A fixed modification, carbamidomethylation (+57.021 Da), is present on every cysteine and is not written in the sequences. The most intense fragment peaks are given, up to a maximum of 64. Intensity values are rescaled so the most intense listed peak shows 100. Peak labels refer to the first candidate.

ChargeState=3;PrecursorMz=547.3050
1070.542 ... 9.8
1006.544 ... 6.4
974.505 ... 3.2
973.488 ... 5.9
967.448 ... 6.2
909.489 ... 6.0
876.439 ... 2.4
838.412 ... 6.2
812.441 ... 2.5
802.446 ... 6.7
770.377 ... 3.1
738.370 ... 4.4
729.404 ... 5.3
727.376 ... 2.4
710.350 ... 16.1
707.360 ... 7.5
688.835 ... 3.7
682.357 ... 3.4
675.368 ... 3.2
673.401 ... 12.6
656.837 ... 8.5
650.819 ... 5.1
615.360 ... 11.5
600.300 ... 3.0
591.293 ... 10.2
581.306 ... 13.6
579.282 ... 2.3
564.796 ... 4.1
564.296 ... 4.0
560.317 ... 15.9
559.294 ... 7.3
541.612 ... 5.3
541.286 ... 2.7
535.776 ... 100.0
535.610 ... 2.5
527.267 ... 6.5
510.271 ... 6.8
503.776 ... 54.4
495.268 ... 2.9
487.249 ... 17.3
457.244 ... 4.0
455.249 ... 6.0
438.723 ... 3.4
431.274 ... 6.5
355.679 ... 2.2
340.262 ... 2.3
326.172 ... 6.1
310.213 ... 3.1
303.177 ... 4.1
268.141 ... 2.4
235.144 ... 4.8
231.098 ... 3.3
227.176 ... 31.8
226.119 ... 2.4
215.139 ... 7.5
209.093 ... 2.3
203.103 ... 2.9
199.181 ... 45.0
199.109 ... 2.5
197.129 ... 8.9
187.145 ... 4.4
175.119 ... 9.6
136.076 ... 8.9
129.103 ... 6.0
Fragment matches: y_1 +R 175.119, y_5 615.360, y_6 +N 729.404, y_7 +M[Oxidation] 876.439, y_7 2+ 438.723, y_8 +P 973.488, y_8 2+ 487.249, y_9 +P 1070.542, y_9 2+ 535.776, y_10 2+ +E 600.300, y_11 2+ +T 650.819, y_12 2+ +L 707.360, b_2 +IL 227.176, b_3 +L 340.262, y_7-CH4SO 812.441, y_8-CH4SO 909.489, y_8-CH4SO 2+ 455.249, y_9-CH4SO 1006.544, y_9-CH4SO 2+ 503.776, y_9-NH3 2+ 527.267, y_10-H2O 2+ 591.293, y_12-CH4SO 2+ 675.368, a_2 199.181, int. LT-CO 187.145, int. LT-H2O 197.129, int. PT 199.109, int. TE-CO 203.103, int. LT 215.139, int. TE 231.098
Interpretation: ILLTEPPM[Oxidation]NPTKNR
Confidence: 0.90
Next best: none found
PTMs: oxidation on M8
Molecular formula: C71H122N20O22S
Mass error: +10.3 ppm
Intensity explained: 66%
Bonds covered: 9 of 13
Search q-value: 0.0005
Neutral mass: 1638.893 Da

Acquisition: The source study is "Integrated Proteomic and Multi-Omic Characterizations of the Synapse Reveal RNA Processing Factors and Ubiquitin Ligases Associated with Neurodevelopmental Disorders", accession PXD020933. The study's record names Homo sapiens and Mus musculus. Experimental condition: material: cortex; genotype: wild type; treatment: immunoprecipitation with anti-CUL3; time: adult; extract: immunoprecipitate. For digestion, trypsin was used. The measurements used Q Exactive as the mass spectrometer and HCD for fragmentation.